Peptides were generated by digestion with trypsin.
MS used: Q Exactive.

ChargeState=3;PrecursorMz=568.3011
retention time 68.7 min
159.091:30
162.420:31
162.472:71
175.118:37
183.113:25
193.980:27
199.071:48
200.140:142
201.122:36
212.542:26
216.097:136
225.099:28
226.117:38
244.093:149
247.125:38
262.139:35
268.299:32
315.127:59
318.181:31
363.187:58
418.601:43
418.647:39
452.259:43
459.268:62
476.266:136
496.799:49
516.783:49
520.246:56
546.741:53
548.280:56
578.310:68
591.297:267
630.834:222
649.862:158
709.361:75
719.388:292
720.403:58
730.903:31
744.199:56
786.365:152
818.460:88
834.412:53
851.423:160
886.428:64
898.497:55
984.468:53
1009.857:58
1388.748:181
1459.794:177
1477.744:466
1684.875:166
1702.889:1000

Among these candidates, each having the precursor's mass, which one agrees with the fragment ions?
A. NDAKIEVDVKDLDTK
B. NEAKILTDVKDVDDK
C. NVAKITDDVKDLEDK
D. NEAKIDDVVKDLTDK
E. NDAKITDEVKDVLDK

(D)
Count of matched b and y ions: 6 for A, 6 for B, 1 for C, 14 for D and 1 for E.

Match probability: 99%
Peak annotations:
  216.097 a(2)
  244.093 b(2)
  262.139 y(2)
  315.127 b(3)
  363.187 y(3)
  459.268 y(8)++
  476.266 y(4)
  516.783 y(9)++
  548.280 b(10)-NH3++
  591.297 y(5)
  630.834 y(11)++
  719.388 y(6)
  786.365 b(7)
  818.460 y(7)
  1388.748 y(12)
  1459.794 y(13)
  1702.889 parent